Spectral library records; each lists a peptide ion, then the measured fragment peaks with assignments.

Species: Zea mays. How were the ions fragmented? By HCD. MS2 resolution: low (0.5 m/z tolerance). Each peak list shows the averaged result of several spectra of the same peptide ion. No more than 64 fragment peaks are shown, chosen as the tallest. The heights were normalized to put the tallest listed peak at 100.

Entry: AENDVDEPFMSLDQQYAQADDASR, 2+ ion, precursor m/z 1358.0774
173.18   19% "a2"
175.14   24% "y1"
201.14   59% "b2"
217.14   18%
230.24   20%
244.24   23% "y2-H2O"
245.17   39% "y2-NH3"
262.24   39% "y2"
329.20   38%
330.16   20%
333.33   73% "y3"
334.23   26%
395.32   18%
412.30   20% "b4-H2O"
413.29   28% "b4-NH3"
430.24   37% "b4"
431.29   21%
440.25   19%
444.21   18%
445.31   34%
448.22   66% "y4"
459.11   23%
484.24   26%
512.29   36% "b5-NH3"
530.37   19%
539.50   18%
555.31   19%
559.37   19%
563.26   59% "y5"
627.35   18% "b6-NH3"
634.33   72% "y6"
644.37   38% "b6"
690.21   21%
728.51   28%
745.45   57% "y7-NH3 or a7"
746.51   18%
762.49   82% "y7"
833.50   100% "y8"
834.54   59% "y8 isotope"
917.47   18%
972.32   30% "y17++"
996.57   87% "y9"
997.50   54% "y9 isotope"
1028.67   19%
1066.52   29%
1107.70   35%
1124.65   59% "y10"
1160.67   23%
1235.63   45% "b11"
1236.55   23% "b11 isotope"
1252.57   71% "y11"
1253.72   57% "y11 isotope"
1350.57   20% "y12-NH3"
1367.69   68% "y12"
1368.69   61% "y12 isotope"
1480.78   31% "y13"
1481.76   21% "y13 isotope"
1567.80   98% "y14"
1568.88   83% "y14 isotope"
1569.77   23%
1667.18   18%
1698.84   23% "y15"
1942.84   52% "y17"
1943.85   50% "y17 isotope"
P(correct): 99%

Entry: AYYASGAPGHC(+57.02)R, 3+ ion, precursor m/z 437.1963
129.10   8%
130.08   5%
136.06   75% "immonium Y"
137.07   4%
145.09   2%
147.12   6%
171.17   2%
173.09   3%
175.05   10% "y1"
187.11   3%
198.17   9%
207.07   36% "a2"
208.10   4%
210.02   12%
226.09   3%
235.09   12% "b2"
236.25   4%
244.04   3%
256.14   2%
258.07   2%
259.12   3%
263.03   4%
274.26   2%
298.27   3%
299.15   5%
313.60   16% "y5++"
314.22   5%
322.27   7%
323.91   100%
324.75   4%
335.15   5% "y2"
336.14   2%
341.00   3%
348.14   2%
349.44   4%
350.29   3%
358.43   4%
359.14   6%
377.80   3% "y7++"
380.01   2%
402.27   2%
416.43   3%
419.31   5%
425.41   2%
428.46   7%
457.23   2%
472.22   3% "y3"
476.38   2%
511.47   3%
529.34   8% "y4"
609.33   5%
613.54   2%
626.37   43% "y5"
627.37   10% "y5 isotope"
697.45   4% "y6"
699.57   3%
700.58   2%
727.51   5%
754.38   10% "y7"
761.52   3%
841.45   11% "y8"
842.45   5% "y8 isotope"
912.47   4% "y9"
913.48   2% "y9 isotope"
P(correct): 99%